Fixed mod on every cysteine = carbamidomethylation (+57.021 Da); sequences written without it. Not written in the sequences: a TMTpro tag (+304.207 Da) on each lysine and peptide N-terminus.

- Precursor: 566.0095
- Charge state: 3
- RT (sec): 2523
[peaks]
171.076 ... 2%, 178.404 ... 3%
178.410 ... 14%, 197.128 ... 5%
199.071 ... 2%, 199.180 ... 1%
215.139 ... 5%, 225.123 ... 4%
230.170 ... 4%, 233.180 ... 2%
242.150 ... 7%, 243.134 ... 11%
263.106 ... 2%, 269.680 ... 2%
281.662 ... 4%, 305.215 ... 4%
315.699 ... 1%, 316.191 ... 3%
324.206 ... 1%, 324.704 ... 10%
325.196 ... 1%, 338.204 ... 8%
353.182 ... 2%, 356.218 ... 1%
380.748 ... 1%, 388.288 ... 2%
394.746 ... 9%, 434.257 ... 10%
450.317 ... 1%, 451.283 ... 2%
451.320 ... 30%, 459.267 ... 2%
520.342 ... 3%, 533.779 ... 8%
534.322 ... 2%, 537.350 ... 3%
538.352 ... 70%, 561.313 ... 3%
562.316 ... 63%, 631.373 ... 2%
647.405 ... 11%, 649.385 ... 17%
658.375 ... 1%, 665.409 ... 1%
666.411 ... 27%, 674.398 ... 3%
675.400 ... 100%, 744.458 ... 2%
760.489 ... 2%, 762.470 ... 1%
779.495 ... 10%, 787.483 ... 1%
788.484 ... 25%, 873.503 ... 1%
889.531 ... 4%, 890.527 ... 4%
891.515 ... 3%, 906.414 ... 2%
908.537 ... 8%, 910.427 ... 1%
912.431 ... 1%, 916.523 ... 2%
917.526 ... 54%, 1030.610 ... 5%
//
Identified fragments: int IE-28 at 215.14, int IE-18 at 225.12, int QI at 242.15, int IE at 243.13, y2^2+ at 269.68, tag ion at 305.22, y3-18^2+ at 324.70, y3-17^2+ at 325.20, int IIE at 356.22, b1 at 434.26, y1 at 451.32, y2-18 at 520.34, a2 at 534.32, y2 at 538.35, b2 at 562.32, a3 at 647.41, y3-17 at 649.39, b3-17 at 658.38, y3 at 666.41, b3 at 675.40, a4 at 760.49, y4-17 at 762.47, y4 at 779.50, b4 at 788.48, a5 at 889.53, y5-18 at 890.53, y5-17 at 891.52, y5 at 908.54, b5 at 917.53, b6 at 1030.61
Sequence: EQIIELQSK
Certainty: 0.99
Calculated mass: 1695.0064 Da
Mass error: +0.2 ppm
Explained intensity: 83%
Bonds covered: 8 of 8
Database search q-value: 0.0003
Observed mass: 1695.007 Da
Stretches of unproven order: none

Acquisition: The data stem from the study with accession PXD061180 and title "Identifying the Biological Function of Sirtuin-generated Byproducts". Derived from Homo sapiens. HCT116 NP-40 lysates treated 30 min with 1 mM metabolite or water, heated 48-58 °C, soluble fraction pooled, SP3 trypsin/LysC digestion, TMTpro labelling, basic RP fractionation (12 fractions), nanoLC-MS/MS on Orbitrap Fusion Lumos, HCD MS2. Conditions of this sample: strain: HCT116; material: cell lysate; extract: soluble fraction after 48-58 °C heat gradient; multiplexed treatments: water control, O-acetyl-ADP-ribose, ADP-ribose, nicotinamide, NAD, AMP (1 mM each). Cleavage enzyme: trypsin. Instrument: Orbitrap Fusion Lumos (fragmentation by HCD).